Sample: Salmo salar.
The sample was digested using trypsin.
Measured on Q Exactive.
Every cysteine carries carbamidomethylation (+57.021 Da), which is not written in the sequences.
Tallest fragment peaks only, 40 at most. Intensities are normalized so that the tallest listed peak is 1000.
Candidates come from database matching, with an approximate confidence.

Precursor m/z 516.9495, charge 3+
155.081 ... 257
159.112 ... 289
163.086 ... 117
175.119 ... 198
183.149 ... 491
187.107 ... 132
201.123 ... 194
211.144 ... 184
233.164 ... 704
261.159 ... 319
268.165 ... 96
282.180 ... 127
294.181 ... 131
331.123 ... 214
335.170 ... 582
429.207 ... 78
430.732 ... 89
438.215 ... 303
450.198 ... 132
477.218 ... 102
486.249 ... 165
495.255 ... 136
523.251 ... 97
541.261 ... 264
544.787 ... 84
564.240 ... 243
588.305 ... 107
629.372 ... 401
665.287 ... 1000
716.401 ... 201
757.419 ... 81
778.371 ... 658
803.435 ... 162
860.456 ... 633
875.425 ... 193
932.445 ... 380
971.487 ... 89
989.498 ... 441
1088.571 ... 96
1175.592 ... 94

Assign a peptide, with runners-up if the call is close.
LFLSVEGSSPTQKR, probability 99%

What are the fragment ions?
- a2, 233.164
- y8, 860.456
- y9, 989.498
- y5, 629.372
- b2, 261.159
- y6, 716.401
- y1, 175.119
- y9-H2O++, 486.249
- y7, 803.435
- y9++, 495.255
- y11++, 588.305
- y10, 1088.571
- y11, 1175.592
- y9-H2O, 971.487
- y8++, 430.732
- y10++, 544.787

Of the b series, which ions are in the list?
b2.

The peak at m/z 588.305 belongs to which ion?
m/z 588.305 is y11++: the last 11 residues (SVEGSSPTQKR), charge 2+.

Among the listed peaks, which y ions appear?
y1, y5, y6, y7, y8, y9, y10 and y11.